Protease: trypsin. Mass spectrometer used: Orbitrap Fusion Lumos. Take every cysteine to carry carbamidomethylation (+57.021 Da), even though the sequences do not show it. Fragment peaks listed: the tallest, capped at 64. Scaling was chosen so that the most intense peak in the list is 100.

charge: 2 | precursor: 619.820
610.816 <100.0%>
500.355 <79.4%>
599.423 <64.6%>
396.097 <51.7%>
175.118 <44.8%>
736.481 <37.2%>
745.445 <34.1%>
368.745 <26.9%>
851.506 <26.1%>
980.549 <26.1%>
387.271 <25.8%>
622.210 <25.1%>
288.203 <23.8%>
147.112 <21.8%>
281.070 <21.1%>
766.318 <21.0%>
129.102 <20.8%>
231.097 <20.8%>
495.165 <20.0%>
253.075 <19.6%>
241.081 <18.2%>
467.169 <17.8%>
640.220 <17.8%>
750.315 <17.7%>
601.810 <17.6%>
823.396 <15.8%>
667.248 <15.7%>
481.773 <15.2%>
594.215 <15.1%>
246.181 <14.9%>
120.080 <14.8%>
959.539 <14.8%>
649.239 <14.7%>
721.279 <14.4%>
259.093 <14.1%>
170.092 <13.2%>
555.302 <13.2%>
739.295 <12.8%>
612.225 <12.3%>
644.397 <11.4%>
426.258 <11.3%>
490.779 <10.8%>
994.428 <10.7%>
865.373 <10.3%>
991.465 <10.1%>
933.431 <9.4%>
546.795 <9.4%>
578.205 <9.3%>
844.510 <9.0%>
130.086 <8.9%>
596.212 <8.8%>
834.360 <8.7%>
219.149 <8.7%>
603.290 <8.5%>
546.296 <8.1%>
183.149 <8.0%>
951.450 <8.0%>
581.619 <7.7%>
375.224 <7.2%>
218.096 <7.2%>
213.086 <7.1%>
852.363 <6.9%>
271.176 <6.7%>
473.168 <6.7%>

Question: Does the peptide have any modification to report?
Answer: No.

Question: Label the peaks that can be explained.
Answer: 175.118 -> y1, 231.097 -> a2, 241.081 -> b2-H2O, 259.093 -> b2, 271.176 -> y2-NH3, 288.203 -> y2, 368.745 -> y6++, 387.271 -> y3, 426.258 -> y7++, 481.773 -> y8-H2O++, 490.779 -> y8++, 500.355 -> y4, 546.296 -> y9-H2O++, 546.795 -> y9-H2O++ M+1, 555.302 -> y9++, 599.423 -> y5, 610.816 -> prec-H2O++, 612.225 -> a5, 622.210 -> b5-H2O, 640.220 -> b5, 721.279 -> b6-H2O, 736.481 -> y6, 739.295 -> b6, 834.360 -> b7-H2O, 851.506 -> y7, 933.431 -> b8-H2O, 951.450 -> b8, 980.549 -> y8

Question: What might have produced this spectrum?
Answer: EEEDHVLVLR (0.99)